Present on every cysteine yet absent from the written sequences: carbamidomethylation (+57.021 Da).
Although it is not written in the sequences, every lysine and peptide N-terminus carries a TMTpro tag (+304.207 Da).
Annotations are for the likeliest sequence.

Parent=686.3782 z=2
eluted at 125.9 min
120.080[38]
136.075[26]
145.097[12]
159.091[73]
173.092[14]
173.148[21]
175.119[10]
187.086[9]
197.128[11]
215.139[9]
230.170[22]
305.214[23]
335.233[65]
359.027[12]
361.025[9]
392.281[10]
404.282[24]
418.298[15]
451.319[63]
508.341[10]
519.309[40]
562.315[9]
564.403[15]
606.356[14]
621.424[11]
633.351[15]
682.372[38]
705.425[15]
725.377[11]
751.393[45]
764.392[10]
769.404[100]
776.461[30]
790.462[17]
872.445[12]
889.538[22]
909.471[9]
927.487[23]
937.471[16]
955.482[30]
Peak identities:
mz,ion
136.075,immonium Y
145.097,internal TA-CO
159.091,immonium W
173.092,internal TA
197.128,internal LT-H2O
215.139,internal LT
305.214,whole tag
404.282,b1
519.309,b2
682.372,b3
751.393,b4-H2O
769.404,b4
927.487,a5
937.471,b5-H2O
955.482,b5
Proposed peptides: {"VDYSWLTAL": "95%"}
Chemical formula: C59[13C]7H99N11[15N]2O18 | Monoisotopic mass: 1370.7407 Da | Precursor mass error: +0.9 ppm | Intensity explained: 50% | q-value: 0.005 | Source protein: WD repeat-containing protein 75 (Wdr75, Q3U821) | Position in protein: 822-830 | Residues the ladder does not order: L6-L9

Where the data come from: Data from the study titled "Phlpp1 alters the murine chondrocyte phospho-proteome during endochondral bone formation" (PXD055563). Organism of origin: Mus musculus. Experimental condition: material: chondrocytes; extract: total protein (unenriched); fraction: 12. Cleaved with trypsin. Acquisition instrument: Orbitrap Fusion Lumos.